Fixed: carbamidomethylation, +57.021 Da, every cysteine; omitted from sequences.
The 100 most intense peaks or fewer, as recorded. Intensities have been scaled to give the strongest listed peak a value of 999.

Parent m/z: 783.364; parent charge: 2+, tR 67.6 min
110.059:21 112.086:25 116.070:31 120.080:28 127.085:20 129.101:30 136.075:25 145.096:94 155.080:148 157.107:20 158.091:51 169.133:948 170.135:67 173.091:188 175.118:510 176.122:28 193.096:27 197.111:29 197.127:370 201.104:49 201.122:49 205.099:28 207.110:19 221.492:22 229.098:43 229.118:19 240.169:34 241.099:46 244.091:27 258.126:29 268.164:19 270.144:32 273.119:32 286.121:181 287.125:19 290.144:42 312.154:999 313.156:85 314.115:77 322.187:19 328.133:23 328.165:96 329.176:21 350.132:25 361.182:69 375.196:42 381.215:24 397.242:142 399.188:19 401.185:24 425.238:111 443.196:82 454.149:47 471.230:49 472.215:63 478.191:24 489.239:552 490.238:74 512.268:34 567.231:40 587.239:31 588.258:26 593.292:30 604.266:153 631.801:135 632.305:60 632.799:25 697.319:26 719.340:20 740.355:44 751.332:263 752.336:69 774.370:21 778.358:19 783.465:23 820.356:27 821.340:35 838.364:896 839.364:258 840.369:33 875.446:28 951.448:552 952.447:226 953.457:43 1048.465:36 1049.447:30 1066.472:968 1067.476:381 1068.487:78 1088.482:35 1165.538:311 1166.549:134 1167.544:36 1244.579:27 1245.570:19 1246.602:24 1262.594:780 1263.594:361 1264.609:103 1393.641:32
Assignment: ATMPVDISFDQADR
ID confidence: confident, 99%
Monoisotopic mass: 1564.7192 Da | Matched intensity: 90% | Bonds covered: 12 of 13 | Protein: Putative Heavy metal efflux pump, CzcA family, Acriflavine resistance protein B (NITMOv2_2410, A0A0K2GCY9) | Species: Nitrospira moscoviensis | Precursor neutral mass: 1564.713 Da | Order taken from the database: A1-T2
Annotated peaks: 312.154 [internal-PVD], 1066.472 [y9], 169.133 [internal-PV-CO], 838.364 [y7], 1262.594 [y11], 489.239 [y4], 951.448 [y8], 175.118 [y1], 1067.476 [y9 isotope], 197.127 [internal-PV], 1263.594 [y11 isotope], 1165.538 [y10], 751.332 [y6], 839.364 [y7 isotope], 952.447 [y8 isotope], 173.091 [b2], 286.121 [b3-H2O], 604.266 [y5], 155.080 [b2-H2O], 631.801 [y11++], 1166.549 [y10 isotope], 425.238 [internal-PVDI], 328.165 [internal-MPV], 145.096 [a2], 313.156 [internal-PVD isotope], 443.196 [internal-MPVD], 1068.487 [y9 2nd isotope], 490.238 [y4 isotope], 752.336 [y6 isotope], 361.182 [y3], 170.135 [internal-PV-CO isotope], 472.215 [y4-NH3], 632.305 [y11++ isotope], 158.091 [y1-NH3], 471.230 [y4-H2O], 201.122 [internal-IS], 201.104 [internal-MP-CO], 229.098 [internal-MP], 953.457 [y8 2nd isotope], 290.144 [y2], 1167.544 [y10 2nd isotope], 1048.465 [y9-H2O], 821.340 [y7-NH3], 512.268 [internal-PVDIS], 840.369 [y7 2nd isotope], 273.119 [y2-NH3], 1393.641 [y12], 587.239 [y5-NH3], 1049.447 [y9-NH3], 120.080 [Imm-F], 176.122 [y1 isotope], 1244.579 [y11-H2O], 820.356 [y7-H2O], 244.091 [internal-DQ], 697.319 [y12++], 112.086 [Imm-R-NH3], 350.132 [internal-SFD], 401.185 [b4], 478.191 [internal-SFDQ], 157.107 [y1-H2O], 287.125 [b3-H2O isotope], 229.118 [internal-DI]

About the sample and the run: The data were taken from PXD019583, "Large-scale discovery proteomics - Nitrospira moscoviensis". The sample was sourced from Nitrospira moscoviensis. Recorded for this sample: run type: fraction series; strain: M-1; genome: NZ_CP011801.1; material: cells; medium: NOB mineral salts medium with nitrite; setting: membrane bioreactor, steady state; extract: soluble protein fraction, high pH reversed-phase fractionated; fraction: high pH fraction 4. enzyme=trypsin. Measurements were performed with Q Exactive as the instrument.